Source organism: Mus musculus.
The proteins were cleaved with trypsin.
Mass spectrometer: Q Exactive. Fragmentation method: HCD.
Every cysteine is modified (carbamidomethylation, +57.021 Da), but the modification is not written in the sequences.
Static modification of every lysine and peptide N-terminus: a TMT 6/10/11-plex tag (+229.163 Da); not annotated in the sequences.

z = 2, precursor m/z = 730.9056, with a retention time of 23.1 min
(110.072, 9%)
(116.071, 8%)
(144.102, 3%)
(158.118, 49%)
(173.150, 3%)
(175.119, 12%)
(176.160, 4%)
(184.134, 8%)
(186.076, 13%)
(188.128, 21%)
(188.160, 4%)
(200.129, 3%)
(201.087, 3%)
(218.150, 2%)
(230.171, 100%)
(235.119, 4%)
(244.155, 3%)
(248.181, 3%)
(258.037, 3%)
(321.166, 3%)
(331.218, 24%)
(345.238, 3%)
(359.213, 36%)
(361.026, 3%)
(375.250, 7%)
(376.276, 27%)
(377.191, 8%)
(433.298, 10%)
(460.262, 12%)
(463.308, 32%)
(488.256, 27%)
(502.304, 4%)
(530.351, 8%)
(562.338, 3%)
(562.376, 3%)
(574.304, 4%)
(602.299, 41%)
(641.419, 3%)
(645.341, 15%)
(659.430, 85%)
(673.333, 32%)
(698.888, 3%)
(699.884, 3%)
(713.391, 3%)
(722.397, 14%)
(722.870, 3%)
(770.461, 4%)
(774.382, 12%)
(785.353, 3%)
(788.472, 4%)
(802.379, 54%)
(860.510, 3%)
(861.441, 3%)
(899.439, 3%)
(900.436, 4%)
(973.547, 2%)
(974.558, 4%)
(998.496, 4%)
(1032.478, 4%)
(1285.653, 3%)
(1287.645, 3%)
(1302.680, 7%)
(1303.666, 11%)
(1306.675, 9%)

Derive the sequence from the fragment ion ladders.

The precursor has m/z 730.9056 and charge 2+, which gives a neutral mass of 1459.797 Da.

y series, C-terminal residue first, counted from water plus a proton (19.018):
y1 376.276: +357.258 = K(+229.16)
y2 463.308: +87.032 = S
y3 562.376: +99.068 = V
y4 659.430: +97.054 = P
y5 788.472: +129.042 = E
y7 973.547: +185.075 = possibly A + N, or G + Q (order not shown)
Spacing between the final y ion and MH+: 487.26 = a gap consistent with E + E, after taking off the terminal +229.16

Stepping through the b ions from the N-terminus, beginning from a proton (1.007):
b1 359.213: +358.206 = E with the terminal +229.16
b2 488.256: +129.043 = E
b3 602.299: +114.043 = N
b4 673.333: +71.034 = A
b5 802.379: +129.046 = E
b6 899.439: +97.060 = P
b7 998.496: +99.057 = V
From the final b ion to the whole peptide (MH+ minus water): 444.30 = possibly K(+229.16) + S (order not shown)

It matches EENAEPVSK, which is 1459.792 Da by calculation.

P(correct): 0.99
Peaks accounted for:
201.087 internal-AE
230.171 intact tag
331.218 a1
359.213 b1
376.276 y1
460.262 a2
463.308 y2
488.256 b2
562.376 y3
574.304 a3
602.299 b3
641.419 y4-H2O
645.341 a4
659.430 y4
673.333 b4
722.397 precursor-NH3^2
770.461 y5-H2O
774.382 a5
785.353 b5-NH3
788.472 y5
802.379 b5
899.439 b6
973.547 y7
998.496 b7